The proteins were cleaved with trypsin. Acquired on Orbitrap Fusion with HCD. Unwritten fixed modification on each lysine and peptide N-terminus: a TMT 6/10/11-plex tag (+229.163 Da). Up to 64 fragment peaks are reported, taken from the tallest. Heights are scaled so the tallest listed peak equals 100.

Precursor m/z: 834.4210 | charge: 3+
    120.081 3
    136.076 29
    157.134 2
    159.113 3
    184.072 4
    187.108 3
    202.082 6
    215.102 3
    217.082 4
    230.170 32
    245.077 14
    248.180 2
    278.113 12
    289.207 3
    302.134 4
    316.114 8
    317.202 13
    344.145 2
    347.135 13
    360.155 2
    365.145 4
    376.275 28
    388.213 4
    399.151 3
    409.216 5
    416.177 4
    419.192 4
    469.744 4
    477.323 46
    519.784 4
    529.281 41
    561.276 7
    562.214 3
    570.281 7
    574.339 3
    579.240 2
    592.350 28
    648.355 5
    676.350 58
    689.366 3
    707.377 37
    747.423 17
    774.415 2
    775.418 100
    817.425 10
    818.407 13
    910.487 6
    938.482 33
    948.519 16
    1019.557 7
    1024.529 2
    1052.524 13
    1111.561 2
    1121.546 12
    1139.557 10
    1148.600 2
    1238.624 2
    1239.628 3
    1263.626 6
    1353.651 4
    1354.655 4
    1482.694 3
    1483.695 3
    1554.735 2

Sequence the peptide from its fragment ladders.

Precursor (3+) at m/z 834.4210: neutral mass 2500.241 Da.

y ions, from the C-terminus, starting at water plus a proton (19.018):
y1 376.275: +357.257 = K(+229.16)
y2 477.323: +101.048 = T
y3 592.350: +115.027 = D
y4 707.377: +115.027 = D
y6 948.519: +241.142 = a gap that could be L/I + Q
y7 1019.557: +71.038 = A
y8 1148.600: +129.043 = E
y9 1263.626: +115.026 = D
How far from the last y ion to MH+? 1237.62 = an unassigned stretch

b ladder from the N-terminus, baseline proton = 1.007:
b1 317.202: +316.195 = S with the terminal +229.16
b3 529.281: +212.079 = a gap that could be D + P
b4 676.350: +147.069 = F
b5 775.418: +99.068 = V
b6 938.482: +163.064 = Y
b7 1052.524: +114.042 = N
b8 1139.557: +87.033 = S
b9 1238.624: +99.067 = V
b10 1353.651: +115.027 = D
b11 1482.694: +129.043 = E

Putting the steps together: S[212.079]FVYNSVDEA[241.142]DDTK. This is not a full sequence.

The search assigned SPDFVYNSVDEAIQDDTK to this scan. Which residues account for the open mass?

- PD: calculated 212.080, observed 212.079
- IQ: calculated 241.143, observed 241.142
The whole peptide comes to 2500.238 Da, against 2500.241 measured.

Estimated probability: 0.99
Peaks accounted for:
m/z 775.418: b5
m/z 676.350: b4
m/z 477.323: y2
m/z 529.281: b3
m/z 707.377: y4
m/z 938.482: b6
m/z 230.170: cleaved tag
m/z 136.076: imm(Y)
m/z 592.350: y3
m/z 376.275: y1
m/z 747.423: a5
m/z 948.519: y6
m/z 245.077: int. DE
m/z 317.202: b1
m/z 1052.524: b7
m/z 818.407: y5-NH3
m/z 347.135: int. YNS-H2O
m/z 1121.546: b8-H2O
m/z 278.113: int. YN
m/z 817.425: y5-H2O
m/z 1139.557: b8
m/z 316.114: int. DEA
m/z 1019.557: y7
m/z 910.487: a6
m/z 1263.626: y9
m/z 202.082: int. NS
m/z 648.355: a4
m/z 409.216: y5-H2O^2
m/z 1354.655: b10 13C
m/z 302.134: int. SVD
m/z 416.177: int. NSVD
m/z 1353.651: b10
m/z 184.072: int. NS-H2O
m/z 365.145: int. YNS
m/z 217.082: int. DT
m/z 1483.695: b11 13C
m/z 187.108: int. SV
m/z 574.339: y3-H2O
m/z 159.113: int. SV-CO
m/z 215.102: int. VD
m/z 689.366: y4-H2O
m/z 289.207: a1
m/z 120.081: imm(F)
m/z 1239.628: b9 13C
m/z 1482.694: b11
m/z 1148.600: y8
m/z 1111.561: a8
m/z 360.155: int. PDF
m/z 1024.529: a7
m/z 344.145: int. VDE
m/z 1238.624: b9